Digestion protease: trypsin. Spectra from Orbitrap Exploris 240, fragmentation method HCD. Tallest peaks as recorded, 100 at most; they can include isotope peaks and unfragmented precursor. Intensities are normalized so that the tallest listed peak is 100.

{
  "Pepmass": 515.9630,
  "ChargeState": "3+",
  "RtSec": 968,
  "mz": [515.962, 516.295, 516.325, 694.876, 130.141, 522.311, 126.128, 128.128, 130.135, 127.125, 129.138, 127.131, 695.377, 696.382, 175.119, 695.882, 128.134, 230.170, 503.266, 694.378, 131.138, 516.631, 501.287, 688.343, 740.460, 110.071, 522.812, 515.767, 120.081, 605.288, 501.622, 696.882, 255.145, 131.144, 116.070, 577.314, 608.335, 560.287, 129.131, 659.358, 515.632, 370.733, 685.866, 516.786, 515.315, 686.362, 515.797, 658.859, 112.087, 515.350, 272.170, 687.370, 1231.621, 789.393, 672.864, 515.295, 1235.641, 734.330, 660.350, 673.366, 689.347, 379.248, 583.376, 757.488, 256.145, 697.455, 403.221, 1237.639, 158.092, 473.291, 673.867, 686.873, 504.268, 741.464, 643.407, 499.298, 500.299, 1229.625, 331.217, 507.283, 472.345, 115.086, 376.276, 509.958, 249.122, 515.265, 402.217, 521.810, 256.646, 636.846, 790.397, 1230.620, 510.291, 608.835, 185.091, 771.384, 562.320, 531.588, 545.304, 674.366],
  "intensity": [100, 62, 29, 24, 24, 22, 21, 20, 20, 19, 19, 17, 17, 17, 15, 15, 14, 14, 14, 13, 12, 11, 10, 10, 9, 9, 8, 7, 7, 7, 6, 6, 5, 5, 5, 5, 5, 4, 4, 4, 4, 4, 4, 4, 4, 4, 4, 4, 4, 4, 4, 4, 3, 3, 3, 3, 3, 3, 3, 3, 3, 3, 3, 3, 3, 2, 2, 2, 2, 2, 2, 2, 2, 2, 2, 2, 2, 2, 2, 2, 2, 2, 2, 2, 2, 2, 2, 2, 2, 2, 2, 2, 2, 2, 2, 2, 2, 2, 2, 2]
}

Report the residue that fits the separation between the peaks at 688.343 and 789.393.
That is a gap of 101.050, so it matches threonine (T) (residue mass 101.048).

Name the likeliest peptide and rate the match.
{"(+229.16)-TGDGQTPQK(+229.16)R": "99%"}

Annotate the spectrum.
[(112.087, "imm R-NH3"), (126.128, "reporter ion"), (127.125, "reporter ion"), (127.131, "reporter ion"), (128.128, "reporter ion"), (128.134, "reporter ion"), (129.131, "reporter ion"), (129.138, "reporter ion"), (130.135, "reporter ion"), (130.141, "reporter ion"), (131.138, "reporter ion"), (131.144, "reporter ion"), (158.092, "y1-NH3"), (175.119, "y1"), (230.170, "cleaved tag"), (331.217, "b1"), (370.733, "y4-NH3^2"), (379.248, "y4^2"), (503.266, "b3"), (504.268, "b3+i"), (509.958, "p-H2O^3"), (510.291, "p-H2O^3+i"), (515.962, "p^3"), (516.295, "p^3+i"), (516.631, "p^3+2i"), (522.311, "y7^2"), (522.812, "y7^2+i"), (560.287, "b4"), (583.376, "internal PQK(+229.16)"), (608.335, "y9^2"), (608.835, "y9^2+i"), (643.407, "y3-NH3"), (660.350, "a5"), (688.343, "b5"), (689.347, "b5+i"), (740.460, "y4-NH3"), (741.464, "y4-NH3+i"), (757.488, "y4"), (771.384, "b6-H2O"), (789.393, "b6"), (790.397, "b6+i")]

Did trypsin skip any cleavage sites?
1 found, after K9.

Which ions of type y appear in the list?
y1, y4, y7 and y9.

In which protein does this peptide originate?
Sodium/mannose cotransporter SLC5A10 (Slc5a10, Q5SWY8), residues 561 to 570.

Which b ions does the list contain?
b1, b3, b4, b5 and b6.